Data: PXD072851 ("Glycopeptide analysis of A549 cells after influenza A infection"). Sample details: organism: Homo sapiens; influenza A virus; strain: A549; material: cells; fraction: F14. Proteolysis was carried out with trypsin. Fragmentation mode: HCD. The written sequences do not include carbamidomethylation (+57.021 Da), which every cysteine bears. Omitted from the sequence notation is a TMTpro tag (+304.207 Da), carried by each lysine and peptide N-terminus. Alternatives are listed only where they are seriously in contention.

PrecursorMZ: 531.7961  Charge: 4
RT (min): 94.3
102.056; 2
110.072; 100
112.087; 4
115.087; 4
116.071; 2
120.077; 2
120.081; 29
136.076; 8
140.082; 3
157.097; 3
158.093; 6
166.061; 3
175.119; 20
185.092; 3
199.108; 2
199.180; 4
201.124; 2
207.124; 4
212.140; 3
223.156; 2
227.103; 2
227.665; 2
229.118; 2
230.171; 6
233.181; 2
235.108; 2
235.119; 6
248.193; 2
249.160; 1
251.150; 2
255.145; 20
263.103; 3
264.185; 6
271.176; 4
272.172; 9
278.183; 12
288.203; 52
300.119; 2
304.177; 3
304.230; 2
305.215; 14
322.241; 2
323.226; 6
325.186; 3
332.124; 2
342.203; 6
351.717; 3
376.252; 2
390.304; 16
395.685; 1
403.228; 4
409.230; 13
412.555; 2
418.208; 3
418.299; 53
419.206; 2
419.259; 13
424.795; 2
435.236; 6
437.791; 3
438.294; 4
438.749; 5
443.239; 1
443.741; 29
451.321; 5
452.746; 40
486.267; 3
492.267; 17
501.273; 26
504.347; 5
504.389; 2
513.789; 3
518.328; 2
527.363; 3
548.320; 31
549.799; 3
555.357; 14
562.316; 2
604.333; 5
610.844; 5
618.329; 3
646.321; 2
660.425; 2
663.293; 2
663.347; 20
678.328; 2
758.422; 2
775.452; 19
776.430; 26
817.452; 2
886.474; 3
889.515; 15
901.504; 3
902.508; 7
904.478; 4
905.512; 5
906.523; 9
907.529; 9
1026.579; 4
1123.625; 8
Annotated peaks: imm H at 110.072 | b1 at 418.299 | b5 2+ at 452.746 | y4 at 548.320 | b5-H2O 2+ at 443.741 | imm F at 120.081 | y6 at 776.430 | b6 2+ at 501.273 | y1 at 175.119 | y5 at 663.347 | y2-NH3 at 255.145 | b6-H2O 2+ at 492.267 | a1 at 390.304 | y7 at 889.515 | tag ion at 305.215 | b2 at 555.357 | b4 2+ at 409.230 | b2 2+ at 278.183 | y2 at 272.172 | imm Y at 136.076 | y9 at 1123.625 | y3 at 435.236 | y1-NH3 at 158.093 | internal LLD at 342.203 | internal PH at 235.119 | y10 2+ at 610.844 | b5 at 904.478 | y8 at 1026.579 | imm R-NH3 at 112.087 | internal PH-CO at 207.124 | b7 2+ at 549.799 | b8 2+ at 618.329 | y8 2+ at 513.789 | b3 2+ at 351.717 | internal SP at 185.092 | b5-H2O at 886.474 | a2 at 527.363 | y3-NH3 at 418.208 | internal FD at 263.103 | internal SP-CO at 157.097 | b8 3+ at 412.555 | internal LD-CO at 201.124 | internal HL at 251.150 | internal LD at 229.118 | y6-H2O at 758.422 | y9 2+ at 562.316 | y5-NH3 at 646.321 | b4 at 817.452 | internal HL-CO at 223.156 | internal SPPH at 419.206 | internal FD-CO at 235.108 | internal DSP at 300.119
ID: LHFDSPPHLLDIYPR
Estimated probability: 99%
Mods: only the fixed ones; Calculated mass: 2123.1488 Da; Error: +3.0 ppm; Explained intensity: 73%; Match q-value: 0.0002; Protein match: POC1 centriolar protein homolog B (POC1B, Q8TC44); Residues: 317-331; Observed mass: 2123.155 Da; Residues the ladder does not order: none